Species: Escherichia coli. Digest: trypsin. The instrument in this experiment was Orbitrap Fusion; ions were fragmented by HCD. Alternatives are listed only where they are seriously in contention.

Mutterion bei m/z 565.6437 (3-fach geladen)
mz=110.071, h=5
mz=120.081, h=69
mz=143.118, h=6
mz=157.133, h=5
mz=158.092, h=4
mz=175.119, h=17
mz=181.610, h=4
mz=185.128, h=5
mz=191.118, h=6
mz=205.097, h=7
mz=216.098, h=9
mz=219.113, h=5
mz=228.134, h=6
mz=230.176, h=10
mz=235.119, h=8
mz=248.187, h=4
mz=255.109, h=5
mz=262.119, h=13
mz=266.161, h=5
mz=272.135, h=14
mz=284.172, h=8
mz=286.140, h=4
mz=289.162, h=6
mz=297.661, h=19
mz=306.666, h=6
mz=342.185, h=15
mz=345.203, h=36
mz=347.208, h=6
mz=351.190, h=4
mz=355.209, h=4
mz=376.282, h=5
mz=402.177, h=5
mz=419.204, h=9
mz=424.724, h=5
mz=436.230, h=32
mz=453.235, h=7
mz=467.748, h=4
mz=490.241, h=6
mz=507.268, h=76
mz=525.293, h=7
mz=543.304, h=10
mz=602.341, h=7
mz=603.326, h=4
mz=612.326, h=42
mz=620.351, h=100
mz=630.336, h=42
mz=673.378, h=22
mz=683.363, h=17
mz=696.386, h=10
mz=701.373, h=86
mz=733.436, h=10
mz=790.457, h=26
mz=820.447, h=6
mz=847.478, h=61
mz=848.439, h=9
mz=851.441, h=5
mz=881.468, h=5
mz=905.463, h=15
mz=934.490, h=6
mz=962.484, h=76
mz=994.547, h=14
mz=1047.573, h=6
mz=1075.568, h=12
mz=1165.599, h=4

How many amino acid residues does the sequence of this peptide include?
The peptide has 14 residues.

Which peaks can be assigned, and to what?
175.119 (y1) | 289.162 (y2) | 436.230 (y3) | 507.268 (y4) | 620.351 (y5) | 733.436 (y6) | 790.457 (y7) | 847.478 (y8) | 994.547 (y9) | 630.336 (b4) | 701.373 (b5) | 848.439 (b6) | 905.463 (b7) | 962.484 (b8) | 1075.568 (b9) | 158.092 (y1-NH3) | 272.135 (y2-NH3) | 419.204 (y3-NH3) | 490.241 (y4-NH3) | 603.326 (y5-NH3) | 612.326 (b4-H2O) | 683.363 (b5-H2O) | 934.490 (a8) | 1047.573 (a9) | 157.133 (internal IA-CO) | 185.128 (internal IA) | 191.118 (internal AF-CO) | 205.097 (internal FG) | 219.113 (internal AF) | 228.134 (internal GGI) | 262.119 (internal FN) | 286.140 (internal PTS) | 120.081 (F immonium)

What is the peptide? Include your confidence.
[TMT6plex]-DPTSAFGGIIAFNR, firm

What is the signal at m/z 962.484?
The ion b8 accounts for m/z 962.484: the first 8 residues (DPTSAFGG), charge 1+.

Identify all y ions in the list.
y1, y2, y3, y4, y5, y6, y7, y8 and y9.

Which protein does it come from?
Bifunctional purine biosynthesis protein PurH (purH, Q8X611), residues 311 to 324.